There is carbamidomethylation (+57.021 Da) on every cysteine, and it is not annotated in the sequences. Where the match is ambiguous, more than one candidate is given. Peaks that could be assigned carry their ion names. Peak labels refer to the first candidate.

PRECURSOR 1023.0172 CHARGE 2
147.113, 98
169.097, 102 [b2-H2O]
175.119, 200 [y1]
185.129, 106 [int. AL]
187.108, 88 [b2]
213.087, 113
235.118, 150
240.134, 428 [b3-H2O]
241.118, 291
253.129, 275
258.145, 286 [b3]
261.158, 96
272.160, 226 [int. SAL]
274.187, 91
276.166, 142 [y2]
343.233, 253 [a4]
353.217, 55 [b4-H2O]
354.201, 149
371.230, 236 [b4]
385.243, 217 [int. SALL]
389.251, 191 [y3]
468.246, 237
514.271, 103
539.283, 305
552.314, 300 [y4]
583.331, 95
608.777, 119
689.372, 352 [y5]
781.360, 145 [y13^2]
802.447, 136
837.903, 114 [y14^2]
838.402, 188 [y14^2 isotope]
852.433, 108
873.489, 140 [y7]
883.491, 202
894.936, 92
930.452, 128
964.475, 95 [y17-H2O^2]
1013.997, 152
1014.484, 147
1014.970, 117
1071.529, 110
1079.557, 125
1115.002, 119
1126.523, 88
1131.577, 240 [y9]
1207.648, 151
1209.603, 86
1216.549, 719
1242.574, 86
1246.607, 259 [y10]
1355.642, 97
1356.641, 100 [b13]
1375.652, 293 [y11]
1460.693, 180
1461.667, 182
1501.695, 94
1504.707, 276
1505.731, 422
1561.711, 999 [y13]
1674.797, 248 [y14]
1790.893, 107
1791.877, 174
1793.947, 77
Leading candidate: VSALLGEEDEEALHYLTR (confidence 99%)
Modifications: none
Theoretical neutral mass: 2044.0113 Da
Precursor mass error: +4.2 ppm
Matched intensity: 49%
From protein: Protein SET (SET, Q01105)
Location: 105-122
Taxon: Homo sapiens
Observed mass: 2044.020 Da

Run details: Sample species: Homo sapiens. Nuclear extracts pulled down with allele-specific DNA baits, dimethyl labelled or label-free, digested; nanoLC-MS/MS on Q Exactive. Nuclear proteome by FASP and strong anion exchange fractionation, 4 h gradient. Experimental condition: strain: LoVo. Precursors were fragmented using HCD.